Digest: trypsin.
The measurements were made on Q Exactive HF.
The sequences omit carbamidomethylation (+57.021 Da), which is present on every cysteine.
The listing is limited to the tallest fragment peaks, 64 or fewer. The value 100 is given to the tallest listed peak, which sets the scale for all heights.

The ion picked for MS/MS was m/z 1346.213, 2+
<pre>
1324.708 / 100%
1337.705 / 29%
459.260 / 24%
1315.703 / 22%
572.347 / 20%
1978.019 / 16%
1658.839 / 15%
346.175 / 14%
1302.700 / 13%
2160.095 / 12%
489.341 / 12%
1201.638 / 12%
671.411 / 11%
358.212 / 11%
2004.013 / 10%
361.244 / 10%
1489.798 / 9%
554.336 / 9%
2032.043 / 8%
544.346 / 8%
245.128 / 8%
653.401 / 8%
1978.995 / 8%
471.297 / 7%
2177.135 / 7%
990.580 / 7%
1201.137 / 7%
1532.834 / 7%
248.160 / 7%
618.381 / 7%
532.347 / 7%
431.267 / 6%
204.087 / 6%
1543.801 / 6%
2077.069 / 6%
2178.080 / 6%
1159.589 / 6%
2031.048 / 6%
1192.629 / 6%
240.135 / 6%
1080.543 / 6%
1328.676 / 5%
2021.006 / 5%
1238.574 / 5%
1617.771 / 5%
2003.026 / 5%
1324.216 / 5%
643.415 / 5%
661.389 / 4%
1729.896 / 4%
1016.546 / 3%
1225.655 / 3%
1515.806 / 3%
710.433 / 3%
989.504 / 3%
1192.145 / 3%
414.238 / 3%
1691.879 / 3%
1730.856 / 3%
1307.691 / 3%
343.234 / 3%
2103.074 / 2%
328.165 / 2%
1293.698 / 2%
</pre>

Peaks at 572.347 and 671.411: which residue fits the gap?
With a residue mass of 99.068, valine (V) matches the gap of 99.064.

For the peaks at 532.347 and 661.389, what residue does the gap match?
Gap of 129.042 observed, consistent with residue mass 129.043 for glutamate (E).

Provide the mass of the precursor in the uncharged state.
2690.411 Da = 2 × (m/z − 1.00728).

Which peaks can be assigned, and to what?
1337.705 = prec-NH3++; 459.260 = b4; 572.347 = b5; 1658.839 = b15; 346.175 = b3; 2160.095 = b20; 671.411 = b6; 358.212 = internal PFL; 2004.013 = y18-NH3; 361.244 = y3; 554.336 = b5-H2O; 2032.043 = b19 M+1; 544.346 = a5; 245.128 = internal PF; 653.401 = b6-H2O; 471.297 = internal PFLL; 1532.834 = y13; 248.160 = y2; 532.347 = y4; 431.267 = a4; 1543.801 = b14; 1159.589 = b11; 2031.048 = b19; 1080.543 = b20++; 2021.006 = y18; 2003.026 = y18-H2O; 643.415 = a6; 661.389 = y5; 1729.896 = b16; 1016.546 = y9-NH3; 1515.806 = y13-NH3; 710.433 = b7-H2O; 414.238 = internal IEK[Carbamyl]; 343.234 = y3-H2O; 2103.074 = y19-NH3; 328.165 = b3-H2O

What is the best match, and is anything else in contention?
TPFLLVGTQSDLRDDASTIEK[Carbamyl]LTK, good

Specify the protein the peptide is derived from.
Small monomeric GTPase (DPMN_128980, A0A9D4H4Y2), residues 202 to 225.